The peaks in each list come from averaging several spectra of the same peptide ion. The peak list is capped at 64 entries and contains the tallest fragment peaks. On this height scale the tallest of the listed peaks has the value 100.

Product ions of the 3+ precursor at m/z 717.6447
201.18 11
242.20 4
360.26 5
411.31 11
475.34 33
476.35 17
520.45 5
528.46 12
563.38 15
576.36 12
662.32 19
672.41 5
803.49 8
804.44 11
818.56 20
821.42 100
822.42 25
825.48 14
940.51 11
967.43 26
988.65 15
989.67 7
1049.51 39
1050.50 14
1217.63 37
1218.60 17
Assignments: y7 (821.42) | y9 (1049.51) | b11 (1217.63) | y4 (475.34) | y7 M+1 (822.42) | b11 M+1 (1218.60) | b6 (563.38) | b8 (825.48) | y9 M+1 (1050.50) | y7++ (411.31) | y7-NH3 (804.44) | y7-H2O (803.49)
Likeliest peptide: HLPGASFDNYDIC[Carbamidomethyl]GEANDR - 90%
PTMs: carbamidomethylation on C13
Chemical formula: C90H131N27O33S
Theoretical neutral mass: 2149.9123 Da

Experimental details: Origin (species): Zea mays. The spectra were recorded with HCD fragmentation. MS2 resolution: low (0.5 m/z tolerance).